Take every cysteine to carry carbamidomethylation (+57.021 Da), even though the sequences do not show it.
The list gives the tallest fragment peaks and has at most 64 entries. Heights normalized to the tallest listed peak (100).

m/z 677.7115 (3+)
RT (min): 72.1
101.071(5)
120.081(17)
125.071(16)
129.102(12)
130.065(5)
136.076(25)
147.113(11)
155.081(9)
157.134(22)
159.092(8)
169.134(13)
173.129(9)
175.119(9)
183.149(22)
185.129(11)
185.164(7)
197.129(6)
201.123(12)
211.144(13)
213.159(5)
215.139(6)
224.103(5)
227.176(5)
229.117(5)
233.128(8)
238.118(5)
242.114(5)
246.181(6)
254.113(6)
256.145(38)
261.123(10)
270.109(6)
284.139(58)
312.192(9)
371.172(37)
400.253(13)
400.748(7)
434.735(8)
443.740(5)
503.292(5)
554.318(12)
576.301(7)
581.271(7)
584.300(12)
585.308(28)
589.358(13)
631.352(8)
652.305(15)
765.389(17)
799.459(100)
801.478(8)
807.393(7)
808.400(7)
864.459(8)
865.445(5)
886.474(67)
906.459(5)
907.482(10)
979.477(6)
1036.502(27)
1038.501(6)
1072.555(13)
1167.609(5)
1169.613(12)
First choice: ALDSHGAIVDGPVPITIEVK
Posterior probability: 99%
Matched intensity: 19%
Residues the ladder does not order: A1-L2, D3-G6, P12-V13, P14-I15, T16-E18
Fragment assignments:
101.071(5) [unassigned]
120.081(17) [unassigned]
125.071(16) [unassigned]
129.102(12) [y1-H2O]
130.065(5) [unassigned]
136.076(25) [unassigned]
147.113(11) [y1]
155.081(9) [unassigned]
157.134(22) [a2]
159.092(8) [unassigned]
169.134(13) [unassigned]
173.129(9) [unassigned]
175.119(9) [unassigned]
183.149(22) [unassigned]
185.129(11) [b2]
185.164(7) [unassigned]
197.129(6) [unassigned]
201.123(12) [unassigned]
211.144(13) [unassigned]
213.159(5) [unassigned]
215.139(6) [unassigned]
224.103(5) [unassigned]
227.176(5) [unassigned]
229.117(5) [unassigned]
233.128(8) [unassigned]
238.118(5) [unassigned]
242.114(5) [unassigned]
246.181(6) [y2]
254.113(6) [unassigned]
256.145(38) [unassigned]
261.123(10) [unassigned]
270.109(6) [unassigned]
284.139(58) [unassigned]
312.192(9) [unassigned]
371.172(37) [unassigned]
400.253(13) [y7(2+)]
400.748(7) [unassigned]
434.735(8) [unassigned]
443.740(5) [unassigned]
503.292(5) [unassigned]
554.318(12) [unassigned]
576.301(7) [unassigned]
581.271(7) [b6]
584.300(12) [unassigned]
585.308(28) [unassigned]
589.358(13) [y5]
631.352(8) [unassigned]
652.305(15) [b7]
765.389(17) [b8]
799.459(100) [unassigned]
801.478(8) [unassigned]
807.393(7) [unassigned]
808.400(7) [unassigned]
864.459(8) [b9]
865.445(5) [unassigned]
886.474(67) [unassigned]
906.459(5) [unassigned]
907.482(10) [unassigned]
979.477(6) [b10]
1036.502(27) [b11]
1038.501(6) [unassigned]
1072.555(13) [unassigned]
1167.609(5) [unassigned]
1169.613(12) [unassigned]

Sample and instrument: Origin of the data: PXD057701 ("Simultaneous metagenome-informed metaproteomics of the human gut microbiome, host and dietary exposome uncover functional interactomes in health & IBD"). Species listed for the study: Homo sapiens and Mus musculus. Stool lysed in 5% SDS, S-trap tryptic digestion, Oasis HLB cleanup; nanoUPLC HSS T3 C18, 155 min gradient; Q Exactive HF-X data-dependent Top10 label-free acquisition. For digestion, trypsin was used. Frag. method: HCD.